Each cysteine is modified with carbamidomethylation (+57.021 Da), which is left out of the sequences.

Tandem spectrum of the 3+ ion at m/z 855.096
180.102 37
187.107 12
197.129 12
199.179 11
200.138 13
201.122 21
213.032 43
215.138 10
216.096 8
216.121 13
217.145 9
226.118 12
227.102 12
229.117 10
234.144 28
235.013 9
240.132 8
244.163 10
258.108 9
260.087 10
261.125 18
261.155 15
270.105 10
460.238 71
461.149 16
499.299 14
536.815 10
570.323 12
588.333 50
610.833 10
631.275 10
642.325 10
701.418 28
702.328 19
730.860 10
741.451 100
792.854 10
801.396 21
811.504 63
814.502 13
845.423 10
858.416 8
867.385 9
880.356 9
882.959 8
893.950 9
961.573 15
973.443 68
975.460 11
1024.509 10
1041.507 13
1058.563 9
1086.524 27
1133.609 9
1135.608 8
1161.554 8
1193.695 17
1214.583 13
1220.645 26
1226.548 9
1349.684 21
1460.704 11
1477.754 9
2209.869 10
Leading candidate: KISDEEVGDIQESGDFLIKPESK (99%)
Modified residues: none
Calculated mass: 2562.2701 Da
Intensity explained: 49%
Bonds covered: 15 of 22
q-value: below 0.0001
Protein match: H/ACA ribonucleoprotein complex subunit DKC1 (dkc1, F1Q749)
Precursor neutral mass: 2562.266 Da
Residues the ladder does not order: K1-I2, S3-E6, G14-D15, P20-E21, S22-K23
Peak assignments:
ion	m/z
internal IS	201.12
internal PE	227.10
internal EV	229.12
y2	234.14
internal QE	258.11
internal SGD	260.09
y4	460.24
internal SDEE	461.15
y5-H2O	570.32
y5	588.33
y11 2+	610.83
y6	701.42
b6	702.33
y13-NH3 2+	730.86
b15-H2O 2+	792.85
b7	801.40
y7	814.50
b8	858.42
y8	961.57
b9	973.44
b10	1086.52
y10	1133.61
y21 2+	1161.55
b11	1214.58
y11	1220.65
y12	1349.68
y13-NH3	1460.70
y13	1477.75

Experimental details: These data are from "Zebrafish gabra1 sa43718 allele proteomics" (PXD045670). Biological source: Danio rerio. TCA precipitation, PreOmics iST tryptic digestion, C18 nanoLC (180 min gradient), Q Exactive Plus DDA top10 positive mode, label-free spectral counts. Conditions of this sample: material: whole brain homogenate. The enzyme used for digestion was trypsin.